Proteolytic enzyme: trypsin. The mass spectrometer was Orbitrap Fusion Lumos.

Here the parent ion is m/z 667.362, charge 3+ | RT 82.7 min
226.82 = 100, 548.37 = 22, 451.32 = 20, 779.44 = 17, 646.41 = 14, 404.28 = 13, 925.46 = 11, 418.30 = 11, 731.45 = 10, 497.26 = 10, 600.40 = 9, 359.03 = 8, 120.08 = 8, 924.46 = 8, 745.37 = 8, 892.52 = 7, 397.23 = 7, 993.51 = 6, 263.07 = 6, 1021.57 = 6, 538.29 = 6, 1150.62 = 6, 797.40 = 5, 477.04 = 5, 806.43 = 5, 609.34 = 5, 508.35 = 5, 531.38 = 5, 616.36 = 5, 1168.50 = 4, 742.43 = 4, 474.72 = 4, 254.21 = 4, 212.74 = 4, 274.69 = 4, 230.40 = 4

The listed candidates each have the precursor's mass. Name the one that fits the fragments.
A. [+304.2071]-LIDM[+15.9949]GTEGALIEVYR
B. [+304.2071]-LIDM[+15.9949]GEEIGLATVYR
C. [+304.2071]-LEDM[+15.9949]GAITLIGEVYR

B = [+304.2071]-LIDM[+15.9949]GEEIGLATVYR. Matched b and y ions by option: 4 for A, 9 for B and 1 for C.

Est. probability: 99%
Annotated peaks:
- b1, 418.30
- b2, 531.38
- y4, 538.29
- y5, 609.34
- b3, 646.41
- y7, 779.44
- y8, 892.52
- y9, 1021.57
- y10, 1150.62